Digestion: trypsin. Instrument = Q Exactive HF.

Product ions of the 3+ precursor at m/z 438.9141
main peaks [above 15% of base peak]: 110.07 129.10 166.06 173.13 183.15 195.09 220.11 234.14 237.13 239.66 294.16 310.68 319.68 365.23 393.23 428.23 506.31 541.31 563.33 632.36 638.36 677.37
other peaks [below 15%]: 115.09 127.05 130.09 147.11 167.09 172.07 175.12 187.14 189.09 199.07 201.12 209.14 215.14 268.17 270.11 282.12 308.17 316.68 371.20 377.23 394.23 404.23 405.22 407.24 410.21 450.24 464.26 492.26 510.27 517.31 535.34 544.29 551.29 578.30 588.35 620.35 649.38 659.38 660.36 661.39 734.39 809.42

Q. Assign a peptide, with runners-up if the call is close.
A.
* VHGVIGNPIGHSK	very high

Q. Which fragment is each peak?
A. 110.07 Imm-H; 129.10 y1-H2O; 130.09 y1-NH3; 147.11 y1; 167.09 internal HG-CO; 172.07 internal GN; 195.09 internal HG; 209.14 a2; 234.14 y2; 237.13 b2; 282.12 internal GHS; 294.16 b3; 308.17 internal IGH; 310.68 y6-H2O^2+; 319.68 y6^2+; 365.23 a4; 371.20 y3; 393.23 b4; 405.22 internal PIGH; 407.24 internal HGVI; 410.21 y4-H2O; 428.23 y4; 492.26 internal PIGHS; 506.31 b5; 535.34 a6; 541.31 y5; 563.33 b6; 620.35 y6-H2O; 638.36 y6; 649.38 a7; 677.37 b7; 734.39 y7-H2O; 809.42 y8

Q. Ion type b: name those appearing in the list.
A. b2, b3, b4, b5, b6 and b7.

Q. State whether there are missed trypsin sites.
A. None present.

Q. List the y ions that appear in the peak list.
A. y1, y2, y3, y4, y5, y6 and y8.